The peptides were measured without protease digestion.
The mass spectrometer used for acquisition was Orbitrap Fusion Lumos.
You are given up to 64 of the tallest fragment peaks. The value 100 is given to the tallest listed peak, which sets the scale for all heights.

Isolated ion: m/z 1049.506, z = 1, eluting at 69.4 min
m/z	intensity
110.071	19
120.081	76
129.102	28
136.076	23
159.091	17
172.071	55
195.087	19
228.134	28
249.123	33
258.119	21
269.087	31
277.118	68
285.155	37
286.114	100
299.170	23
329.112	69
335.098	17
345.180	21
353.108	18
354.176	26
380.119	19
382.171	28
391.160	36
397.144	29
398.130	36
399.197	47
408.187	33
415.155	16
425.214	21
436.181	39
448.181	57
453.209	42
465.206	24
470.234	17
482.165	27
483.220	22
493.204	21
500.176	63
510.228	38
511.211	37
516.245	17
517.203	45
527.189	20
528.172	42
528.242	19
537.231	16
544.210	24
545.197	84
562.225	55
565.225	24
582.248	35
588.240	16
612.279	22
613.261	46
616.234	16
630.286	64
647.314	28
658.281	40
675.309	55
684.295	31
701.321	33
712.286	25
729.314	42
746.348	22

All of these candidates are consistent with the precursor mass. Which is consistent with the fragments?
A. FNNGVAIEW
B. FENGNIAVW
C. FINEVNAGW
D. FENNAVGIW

FENGNIAVW, candidate B. Totals of matched b and y ions: 0 for A, 6 for B, 1 for C and 3 for D.

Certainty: high
Interpreted peaks: 120.081: imm. F, 159.091: imm. W, 249.123: a2, 277.118: b2, 285.155: int(GNI), 286.114: int(NGN), 299.170: int(NIA), 391.160: b3, 399.197: int(NGNI), 415.155: int(ENGN), 448.181: b4, 544.210: b5-H2O, 545.197: b5-NH3, 562.225: b5, 647.314: a6, 658.281: b6-NH3, 675.309: b6, 729.314: b7-NH3, 746.348: b7